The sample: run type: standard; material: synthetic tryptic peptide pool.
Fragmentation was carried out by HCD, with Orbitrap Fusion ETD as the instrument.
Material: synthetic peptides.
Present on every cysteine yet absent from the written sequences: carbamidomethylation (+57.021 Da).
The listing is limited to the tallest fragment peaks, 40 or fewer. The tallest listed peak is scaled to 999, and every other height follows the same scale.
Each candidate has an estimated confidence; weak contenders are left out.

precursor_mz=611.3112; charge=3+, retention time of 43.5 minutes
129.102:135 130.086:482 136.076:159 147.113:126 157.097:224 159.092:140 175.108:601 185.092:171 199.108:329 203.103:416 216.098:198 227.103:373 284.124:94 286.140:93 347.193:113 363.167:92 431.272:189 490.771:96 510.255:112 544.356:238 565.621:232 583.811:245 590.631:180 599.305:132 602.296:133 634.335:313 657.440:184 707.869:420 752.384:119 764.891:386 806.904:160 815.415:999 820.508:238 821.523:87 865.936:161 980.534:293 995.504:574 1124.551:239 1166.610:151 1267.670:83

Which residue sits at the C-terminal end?
Lysine, i.e. K.

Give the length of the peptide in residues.
Residues: 14.

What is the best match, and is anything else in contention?
TTTNFTWCYLLRQK (confidence 99%)

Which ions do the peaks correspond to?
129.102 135 y1-H2O
130.086 482 y1-NH3
136.076 159 imm. Y
147.113 126 y1
157.097 224 ?
159.092 140 imm. W
175.108 601 a2
185.092 171 b2-H2O
199.108 329 ?
203.103 416 b2
216.098 198 int TN
227.103 373 ?
284.124 94 ?
286.140 93 b3-H2O
347.193 113 ?
363.167 92 int TNF
431.272 189 y3
490.771 96 y7++
510.255 112 y11+++
544.356 238 y4
565.621 232 ?
583.811 245 y8++
590.631 180 ?
599.305 132 ?
602.296 133 ?
634.335 313 y9++
657.440 184 y5
707.869 420 y10++
752.384 119 ?
764.891 386 y11++
806.904 160 y12-NH3++
815.415 999 y12++
820.508 238 y6
821.523 87 y6 iso1
865.936 161 y13++
980.534 293 y7
995.504 574 ?
1124.551 239 ?
1166.610 151 y8
1267.670 83 y9